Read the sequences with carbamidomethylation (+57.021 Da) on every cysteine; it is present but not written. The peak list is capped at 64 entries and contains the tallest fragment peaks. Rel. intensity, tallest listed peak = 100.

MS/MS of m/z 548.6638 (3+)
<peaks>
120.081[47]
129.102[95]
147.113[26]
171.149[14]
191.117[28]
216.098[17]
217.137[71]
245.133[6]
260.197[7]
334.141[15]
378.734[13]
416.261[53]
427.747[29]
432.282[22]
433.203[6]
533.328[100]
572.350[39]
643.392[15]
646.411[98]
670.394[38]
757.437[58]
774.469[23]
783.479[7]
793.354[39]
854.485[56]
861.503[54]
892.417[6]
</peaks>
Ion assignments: y1 +K = 147.113; y2 +L = 260.197; y4 +TA = 432.282; y5 +T = 533.328; y6 +L = 646.411; y7 +Q = 774.469; y8 +S = 861.503; b2 +ML = 245.133; b6 = 670.394; b7 +L = 783.479; y1-H2O = 129.102; y7-H2O^2+ = 378.734; a2 = 217.137; int SQ = 216.098
Best candidate: MLKPLSLSQLTTALK [99%]
Modified residues: none
Chemical formula: C74H134N18O21S
Theoretical neutral mass: 1642.9692 Da
Mass error: +0.2 ppm
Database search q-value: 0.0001
Source protein: UDP-N-acetylmuramoyl-tripeptide--D-alanyl-D-alanine ligase (murF, Q88N80)
Residues: 1-15
Protein's organism: Pseudomonas putida
Likely also present: AFDFAQLPNAGVGLAR, 3+, precursor 549.63. Ions: b3 = 334.141; y4 = 416.261; y6 = 572.350; y7 = 643.392; y9 = 854.485

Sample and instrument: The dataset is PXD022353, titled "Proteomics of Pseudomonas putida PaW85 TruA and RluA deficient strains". Taxonomy: Pseudomonas putida KT2440. Sample conditions: strain: PaW85 (KT2440 isogenic); material: whole cells; genotype: truA deletion; medium: M9 glucose + casamino acids; time: mid-log phase. The peptides come from proteins digested with trypsin. The measurements were made on LTQ Orbitrap XL.